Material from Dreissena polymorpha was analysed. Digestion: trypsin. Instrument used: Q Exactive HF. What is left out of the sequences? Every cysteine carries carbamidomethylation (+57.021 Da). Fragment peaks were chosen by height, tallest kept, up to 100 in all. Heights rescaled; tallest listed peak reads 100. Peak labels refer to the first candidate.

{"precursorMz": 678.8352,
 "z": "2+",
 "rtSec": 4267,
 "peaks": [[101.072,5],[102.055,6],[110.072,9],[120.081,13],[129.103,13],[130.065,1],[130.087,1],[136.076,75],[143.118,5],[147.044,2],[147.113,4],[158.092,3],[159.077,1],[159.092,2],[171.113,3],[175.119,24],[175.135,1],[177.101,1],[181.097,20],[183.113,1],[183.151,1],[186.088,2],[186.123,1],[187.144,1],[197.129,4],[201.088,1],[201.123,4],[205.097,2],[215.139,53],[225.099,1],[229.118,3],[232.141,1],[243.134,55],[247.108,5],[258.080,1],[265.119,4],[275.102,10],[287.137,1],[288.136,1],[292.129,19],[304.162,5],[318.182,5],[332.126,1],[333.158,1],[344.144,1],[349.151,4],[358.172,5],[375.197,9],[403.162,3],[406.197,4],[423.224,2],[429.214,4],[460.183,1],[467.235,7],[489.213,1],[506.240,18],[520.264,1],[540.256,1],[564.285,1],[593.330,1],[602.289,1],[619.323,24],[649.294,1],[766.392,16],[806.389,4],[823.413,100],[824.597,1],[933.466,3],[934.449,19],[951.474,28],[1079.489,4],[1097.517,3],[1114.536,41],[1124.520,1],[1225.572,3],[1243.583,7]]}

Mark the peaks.
y1 = 175.119 | y2 = 304.162 | y3 = 375.197 | y4 = 506.240 | y5 = 619.323 | y6 = 766.392 | y7 = 823.413 | y8 = 951.474 | y9 = 1114.536 | y10 = 1243.583 | b2 = 243.134 | b3 = 406.197 | y1-NH3 = 158.092 | y2-NH3 = 287.137 | y3-NH3 = 358.172 | y4-NH3 = 489.213 | y7-NH3 = 806.389 | y8-H2O = 933.466 | y8-NH3 = 934.449 | y8-H2O(2+) = 467.235 | y9-NH3 = 1097.517 | y10-H2O = 1225.572 | a2 = 215.139 | int. GF-CO = 177.101 | int. QG = 186.088 | int. AE = 201.088 | int. GF = 205.097 | int. YQ = 292.129 | int. GFL = 318.182 | int. MAE = 332.126 | int. QGF = 333.158 | int. YQG = 349.151 | immonium Q = 101.072 | immonium E = 102.055 | immonium F = 120.081 | immonium Y = 136.076

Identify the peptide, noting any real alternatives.
LEYQGFLMAER
Posterior probability: 99%
Could also be: none found

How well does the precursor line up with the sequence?
Referenced to the computed m/z of 678.8345, the error is +1.1 ppm.